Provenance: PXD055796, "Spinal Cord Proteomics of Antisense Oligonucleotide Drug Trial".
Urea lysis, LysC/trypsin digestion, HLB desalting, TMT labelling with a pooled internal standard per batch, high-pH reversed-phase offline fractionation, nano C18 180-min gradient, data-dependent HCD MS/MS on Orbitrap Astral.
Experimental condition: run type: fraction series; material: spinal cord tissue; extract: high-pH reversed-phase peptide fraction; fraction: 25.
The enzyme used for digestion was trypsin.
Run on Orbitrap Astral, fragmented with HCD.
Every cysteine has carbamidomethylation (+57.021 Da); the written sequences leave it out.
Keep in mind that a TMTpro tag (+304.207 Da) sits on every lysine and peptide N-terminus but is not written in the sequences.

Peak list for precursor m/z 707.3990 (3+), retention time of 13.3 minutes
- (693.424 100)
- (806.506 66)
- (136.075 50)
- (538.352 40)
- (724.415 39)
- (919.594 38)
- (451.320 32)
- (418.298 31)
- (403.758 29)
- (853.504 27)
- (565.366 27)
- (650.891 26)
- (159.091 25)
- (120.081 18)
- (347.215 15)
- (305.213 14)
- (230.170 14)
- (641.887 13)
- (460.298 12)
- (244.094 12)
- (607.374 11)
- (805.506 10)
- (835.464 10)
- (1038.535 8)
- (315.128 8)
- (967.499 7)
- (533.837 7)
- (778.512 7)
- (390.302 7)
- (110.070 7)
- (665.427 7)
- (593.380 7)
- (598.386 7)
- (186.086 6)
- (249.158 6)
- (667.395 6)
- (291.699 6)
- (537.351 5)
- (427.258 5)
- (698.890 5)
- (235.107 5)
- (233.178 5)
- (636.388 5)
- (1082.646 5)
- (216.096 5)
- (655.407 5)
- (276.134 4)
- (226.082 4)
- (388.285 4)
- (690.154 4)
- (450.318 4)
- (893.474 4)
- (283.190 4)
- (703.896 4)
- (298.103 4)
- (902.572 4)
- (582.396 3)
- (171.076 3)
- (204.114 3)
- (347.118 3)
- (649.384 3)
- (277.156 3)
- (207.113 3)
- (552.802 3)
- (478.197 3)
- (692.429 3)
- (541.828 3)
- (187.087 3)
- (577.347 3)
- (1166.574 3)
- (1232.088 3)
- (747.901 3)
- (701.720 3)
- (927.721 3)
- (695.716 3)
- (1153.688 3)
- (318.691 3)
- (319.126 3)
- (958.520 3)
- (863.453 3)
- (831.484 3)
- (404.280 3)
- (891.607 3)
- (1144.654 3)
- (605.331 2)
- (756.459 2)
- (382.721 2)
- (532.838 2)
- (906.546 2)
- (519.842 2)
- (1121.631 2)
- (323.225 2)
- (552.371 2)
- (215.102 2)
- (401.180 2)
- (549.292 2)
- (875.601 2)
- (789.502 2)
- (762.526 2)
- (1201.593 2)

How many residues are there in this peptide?
Peptide length = 13 residues.

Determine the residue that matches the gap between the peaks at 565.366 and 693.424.
Here the gap is 128.058, a match for glutamine (Q) with its residue mass of 128.059.

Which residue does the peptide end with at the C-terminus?
Lysine (K)

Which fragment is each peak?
{"120.081": "imm(F)", "136.075": "imm(Y)", "186.086": "internal AN", "207.113": "internal YA-28", "216.096": "internal NE-28", "226.082": "internal NE-18", "235.107": "internal YA", "244.094": "internal NE", "249.158": "internal LY-28", "276.134": "internal FQ", "277.156": "internal LY", "305.213": "tag ion", "315.128": "internal ANE", "390.302": "a1", "418.298": "b1", "451.320": "y1", "538.352": "y2", "565.366": "b2", "649.384": "y3-18", "665.427": "a3", "667.395": "y3", "693.424": "b3", "701.720": "precursor-17^3+", "724.415": "y4", "778.512": "a4", "806.506": "b4", "902.572": "b5-17", "919.594": "b5", "967.499": "y6", "1038.535": "y7", "1082.646": "b6", "1153.688": "b7", "1201.593": "y8"}

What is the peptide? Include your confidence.
IFQILYANEGESK 0.99

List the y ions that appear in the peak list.
y1, y2, y3, y4, y6, y7 and y8.

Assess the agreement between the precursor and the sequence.
Calculated m/z: 707.4010; error: -2.8 ppm.

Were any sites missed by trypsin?
No missed sites.